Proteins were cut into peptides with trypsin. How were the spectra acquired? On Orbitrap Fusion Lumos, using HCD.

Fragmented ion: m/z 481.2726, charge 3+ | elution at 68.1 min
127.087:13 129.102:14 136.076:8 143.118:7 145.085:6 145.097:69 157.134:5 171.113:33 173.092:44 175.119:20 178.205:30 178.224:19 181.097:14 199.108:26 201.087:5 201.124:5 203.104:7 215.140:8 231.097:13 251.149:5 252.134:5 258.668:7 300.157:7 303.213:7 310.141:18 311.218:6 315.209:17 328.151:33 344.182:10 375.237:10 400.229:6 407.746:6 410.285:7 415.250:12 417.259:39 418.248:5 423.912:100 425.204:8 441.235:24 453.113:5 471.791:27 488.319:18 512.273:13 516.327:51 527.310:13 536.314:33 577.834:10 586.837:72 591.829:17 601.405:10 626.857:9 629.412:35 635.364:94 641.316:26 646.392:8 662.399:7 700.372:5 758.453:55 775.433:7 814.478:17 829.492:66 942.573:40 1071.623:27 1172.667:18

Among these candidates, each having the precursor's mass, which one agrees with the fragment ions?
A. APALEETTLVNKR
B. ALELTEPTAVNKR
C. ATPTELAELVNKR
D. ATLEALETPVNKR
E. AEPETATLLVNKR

C - ATPTELAELVNKR. Match counts for b and y ions: 7 for A, 5 for B, 18 for C, 7 for D and 8 for E.

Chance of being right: 0.99
Identified fragments:
145.097  a2
171.113  TP-28 internal
173.092  b2
175.119  y1
181.097  TP-18 internal
199.108  TP internal
201.087  AE internal
203.104  TE-28 internal
231.097  TE internal
252.134  b3-18
258.668  y4^2
300.157  TPT internal
303.213  y2
310.141  PTE-18 internal
315.209  y5^2
328.151  PTE internal
344.182  TEL internal
400.229  y3-17
415.250  y7^2
417.259  y3
423.912  y11^3
441.235  PTEL internal
471.791  y8^2
512.273  PTELA internal
516.327  y4
527.310  y9-18^2
536.314  y9^2
577.834  y10-18^2
586.837  y10^2
626.857  y11-17^2
629.412  y5
635.364  y11^2
641.316  PTELAE internal
758.453  y6
829.492  y7
942.573  y8
1071.623  y9
1172.667  y10